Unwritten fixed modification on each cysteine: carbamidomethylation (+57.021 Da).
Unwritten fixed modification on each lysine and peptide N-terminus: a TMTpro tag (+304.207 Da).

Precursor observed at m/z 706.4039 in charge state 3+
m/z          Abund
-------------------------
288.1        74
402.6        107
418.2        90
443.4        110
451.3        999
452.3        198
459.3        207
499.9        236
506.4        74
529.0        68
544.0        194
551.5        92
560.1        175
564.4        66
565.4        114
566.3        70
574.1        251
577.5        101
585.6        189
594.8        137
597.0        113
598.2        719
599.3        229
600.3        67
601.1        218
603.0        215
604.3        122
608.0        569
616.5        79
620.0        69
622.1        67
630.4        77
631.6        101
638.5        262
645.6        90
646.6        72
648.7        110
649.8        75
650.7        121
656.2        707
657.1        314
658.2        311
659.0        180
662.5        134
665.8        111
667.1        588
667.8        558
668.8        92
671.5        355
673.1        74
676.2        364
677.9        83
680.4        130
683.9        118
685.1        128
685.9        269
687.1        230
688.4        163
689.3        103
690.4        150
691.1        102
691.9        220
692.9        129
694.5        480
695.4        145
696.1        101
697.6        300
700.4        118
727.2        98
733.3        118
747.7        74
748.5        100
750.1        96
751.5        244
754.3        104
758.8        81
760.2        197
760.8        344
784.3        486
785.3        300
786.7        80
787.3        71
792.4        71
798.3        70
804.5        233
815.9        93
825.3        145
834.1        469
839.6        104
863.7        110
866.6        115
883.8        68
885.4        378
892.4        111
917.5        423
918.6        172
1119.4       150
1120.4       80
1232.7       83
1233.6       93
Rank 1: LSVEALN(+0.98)SLTGEFK (prob. 0.95)
Mods: deamidation on N7
Error: -0.7 ppm
Explained intensity: 38%
Cleavages seen: 9 of 13
Order taken from the database: S2-E4, N7-S8, G11-E12
Peak identities: 418.2 [b1]; 451.3 [y1]; 452.3 [y1 isotope]; 499.9 [y6^2]; 598.2 [y2]; 599.3 [y2 isotope]; 601.1 [y8^2]; 608.0 [b9-18^2]; 667.1 [b10^2]; 700.4 [prec-18^3]; 733.3 [b4]; 751.5 [b12-18^2]; 760.8 [b12^2]; 784.3 [y4]; 785.3 [y4 isotope]; 804.5 [b5]; 834.1 [b13^2]; 885.4 [y5]; 917.5 [b6]; 918.6 [b6 isotope]; 1232.7 [b9]

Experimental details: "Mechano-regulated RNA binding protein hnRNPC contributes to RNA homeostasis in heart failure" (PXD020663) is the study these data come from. In terms of species, the sample is from Homo sapiens. The digesting enzyme was trypsin. MS instrument: Orbitrap Fusion Lumos | fragmentation: CID. Expect fragment mass errors of up to 0.5 m/z.